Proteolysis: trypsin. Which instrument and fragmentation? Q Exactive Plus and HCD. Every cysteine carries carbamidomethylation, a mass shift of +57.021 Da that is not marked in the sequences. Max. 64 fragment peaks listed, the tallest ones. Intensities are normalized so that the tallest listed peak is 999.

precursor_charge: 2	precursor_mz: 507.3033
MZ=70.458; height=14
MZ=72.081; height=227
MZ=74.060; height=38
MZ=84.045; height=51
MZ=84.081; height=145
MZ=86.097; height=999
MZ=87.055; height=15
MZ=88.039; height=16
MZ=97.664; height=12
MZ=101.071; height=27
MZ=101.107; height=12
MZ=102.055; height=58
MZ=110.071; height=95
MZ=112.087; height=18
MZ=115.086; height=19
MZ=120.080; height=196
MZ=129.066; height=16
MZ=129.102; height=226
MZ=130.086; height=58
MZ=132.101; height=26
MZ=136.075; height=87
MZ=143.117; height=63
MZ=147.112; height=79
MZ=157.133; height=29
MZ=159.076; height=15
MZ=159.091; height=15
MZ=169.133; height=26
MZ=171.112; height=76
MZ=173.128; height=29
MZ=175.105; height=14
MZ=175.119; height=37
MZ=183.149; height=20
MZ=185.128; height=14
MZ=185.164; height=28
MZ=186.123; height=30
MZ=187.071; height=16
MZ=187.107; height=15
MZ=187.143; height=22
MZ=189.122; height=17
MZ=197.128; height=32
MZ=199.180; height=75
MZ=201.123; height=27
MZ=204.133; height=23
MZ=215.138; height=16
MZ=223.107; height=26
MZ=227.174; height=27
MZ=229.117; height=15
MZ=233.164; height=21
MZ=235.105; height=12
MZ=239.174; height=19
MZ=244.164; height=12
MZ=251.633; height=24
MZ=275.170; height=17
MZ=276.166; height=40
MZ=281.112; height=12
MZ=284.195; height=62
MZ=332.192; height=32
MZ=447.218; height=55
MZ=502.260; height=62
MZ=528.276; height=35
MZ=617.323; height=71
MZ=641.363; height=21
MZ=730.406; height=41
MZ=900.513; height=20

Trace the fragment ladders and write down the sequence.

Precursor m/z 507.3033 at 2+ works out to 1012.592 Da neutral mass.

Here is the y series, read from the C-terminus and starting from water plus a proton (19.018):
y1 147.112: +128.094 = K
y2 204.133: +57.021 = G
y3 275.170: +71.037 = A
y4 332.192: +57.022 = G
y5 447.218: +115.026 = maybe D
y7 617.323: +170.105 = possibly A + V, or G + L/I
y8 730.406: +113.083 = L/I
y10 900.513: +170.107 = possibly A + V, or G + L/I
What remains between the final y ion and the whole peptide (MH+)? 113.09 = L/I

From the N-terminus, the b series, with one proton (1.007) as its origin:
b2 171.112: +170.105 = possibly A + V, or G + L/I
b3 284.195: +113.083 = L/I

From b 171.112, y 900.513 and the neutral mass: 57.02 = G

Result: LGLL[170.105][115.026]GAGK, incomplete where a mass is shown. L = Leu or Ile.

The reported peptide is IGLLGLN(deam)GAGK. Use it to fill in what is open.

GL weighs 170.106, for the gap of 170.105.
N(deam) weighs 115.027, for the gap of 115.026.
The peptide's calculated mass is 1012.592 Da.

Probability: 99%
Peak identities:
  86.097 imm(L/I)
  129.102 y1-H2O
  84.081 imm(K-NH3)
  147.112 y1
  171.112 b2
  199.180 internal LL-CO
  617.323 y7
  143.117 a2
  284.195 b3
  130.086 y1-NH3
  447.218 y5
  730.406 y8
  332.192 y4
  186.123 y2-H2O
  201.123 internal LN(deam)-CO
  101.071 internal GA-CO
  227.174 internal LL
  204.133 y2
  900.513 y10
  275.170 y3
  129.066 internal GA
  229.117 internal LN(deam)
  187.107 y2-NH3
  101.107 imm(K)